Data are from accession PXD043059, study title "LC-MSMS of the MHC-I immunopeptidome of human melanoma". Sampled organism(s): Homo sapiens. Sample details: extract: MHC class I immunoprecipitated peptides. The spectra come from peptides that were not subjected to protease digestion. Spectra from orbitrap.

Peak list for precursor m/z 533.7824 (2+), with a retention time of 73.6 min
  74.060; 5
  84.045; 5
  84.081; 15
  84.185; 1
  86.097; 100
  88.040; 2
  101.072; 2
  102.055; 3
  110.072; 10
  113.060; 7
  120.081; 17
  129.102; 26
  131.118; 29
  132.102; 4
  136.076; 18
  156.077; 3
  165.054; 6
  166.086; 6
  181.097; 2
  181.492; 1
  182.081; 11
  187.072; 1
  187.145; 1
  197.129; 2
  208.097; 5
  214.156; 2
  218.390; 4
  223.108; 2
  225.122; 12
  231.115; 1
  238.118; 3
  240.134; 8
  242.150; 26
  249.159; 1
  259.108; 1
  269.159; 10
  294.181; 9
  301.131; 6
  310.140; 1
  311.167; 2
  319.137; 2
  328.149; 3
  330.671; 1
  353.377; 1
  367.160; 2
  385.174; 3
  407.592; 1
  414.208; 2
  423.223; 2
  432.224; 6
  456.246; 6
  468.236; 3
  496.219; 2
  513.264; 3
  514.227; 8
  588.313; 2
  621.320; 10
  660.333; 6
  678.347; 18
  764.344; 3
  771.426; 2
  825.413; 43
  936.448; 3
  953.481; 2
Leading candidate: LQFGPTEKF (0.99)
Share of listed intensity explained: 60%
Bonds covered: 7 of 8
Source protein: General transcription factor 3C polypeptide 1 (GTF3C1, Q12789)
Order not shown by the fragments: P5-T6
Assigned peaks:
166.086 → y1
294.181 → y2
423.223 → y3
621.320 → y5
311.167 → y5^2
678.347 → y6
825.413 → y7
953.481 → y8
242.150 → b2
660.333 → y6-H2O
330.671 → y6-H2O^2
936.448 → y8-NH3
468.236 → y8-H2O^2
225.122 → b2-NH3
214.156 → a2
310.140 → PTE-H2O internal
328.149 → PTE internal
385.174 → GPTE internal
456.246 → PTEK internal
74.060 → imm(T)
84.045 → imm(E-H2O)
84.081 → imm(K-NH3)
86.097 → imm(L/I)
101.072 → imm(Q)
102.055 → imm(E)
120.081 → imm(F)